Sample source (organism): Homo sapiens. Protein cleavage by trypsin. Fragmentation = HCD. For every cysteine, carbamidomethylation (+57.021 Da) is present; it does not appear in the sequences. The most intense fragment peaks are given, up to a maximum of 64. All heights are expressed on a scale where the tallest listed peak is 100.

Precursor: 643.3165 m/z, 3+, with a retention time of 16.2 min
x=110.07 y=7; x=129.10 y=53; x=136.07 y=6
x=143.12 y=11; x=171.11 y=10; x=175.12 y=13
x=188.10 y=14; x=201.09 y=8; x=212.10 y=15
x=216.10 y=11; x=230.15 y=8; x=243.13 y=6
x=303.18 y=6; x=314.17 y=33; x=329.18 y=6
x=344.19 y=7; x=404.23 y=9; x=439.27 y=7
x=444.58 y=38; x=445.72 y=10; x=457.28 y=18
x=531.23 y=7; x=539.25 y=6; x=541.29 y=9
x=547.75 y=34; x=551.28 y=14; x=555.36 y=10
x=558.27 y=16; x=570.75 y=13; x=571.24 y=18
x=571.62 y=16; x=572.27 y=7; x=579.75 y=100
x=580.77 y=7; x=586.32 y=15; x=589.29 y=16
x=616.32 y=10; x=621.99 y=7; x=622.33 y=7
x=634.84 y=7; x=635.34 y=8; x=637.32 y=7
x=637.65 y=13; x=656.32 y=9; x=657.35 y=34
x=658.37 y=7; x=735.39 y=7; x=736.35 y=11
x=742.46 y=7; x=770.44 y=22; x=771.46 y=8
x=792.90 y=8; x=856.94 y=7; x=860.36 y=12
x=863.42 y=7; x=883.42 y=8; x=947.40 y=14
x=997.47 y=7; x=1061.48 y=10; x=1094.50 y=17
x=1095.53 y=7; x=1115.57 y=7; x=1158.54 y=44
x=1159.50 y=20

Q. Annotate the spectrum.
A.
110.07 → immonium H
175.12 → y1+
188.10 → a2+
201.09 → int. EA
212.10 → int. PN
216.10 → b2+
230.15 → int. TK
243.13 → int. LE
303.18 → y2+
314.17 → int. LEA
329.18 → b6++
344.19 → b3+
404.23 → y3+
439.27 → b4-H2O+
457.28 → b4+
531.23 → y9++
541.29 → y4+
547.75 → y10-CH4SO++
570.75 → y10-H2O++
571.24 → y10-NH3++
571.62 → y15+++
579.75 → y10++
586.32 → b5+
637.32 → precursor-H2O+++
637.65 → precursor-NH3+++
656.32 → y5+
657.35 → b6+
770.44 → b7+
856.94 → y15++
860.36 → y7+
947.40 → y8+
1094.50 → y10-CH4SO+

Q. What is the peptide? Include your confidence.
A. NTKLEAIPNSGM[Oxidation]DHTQR, very strong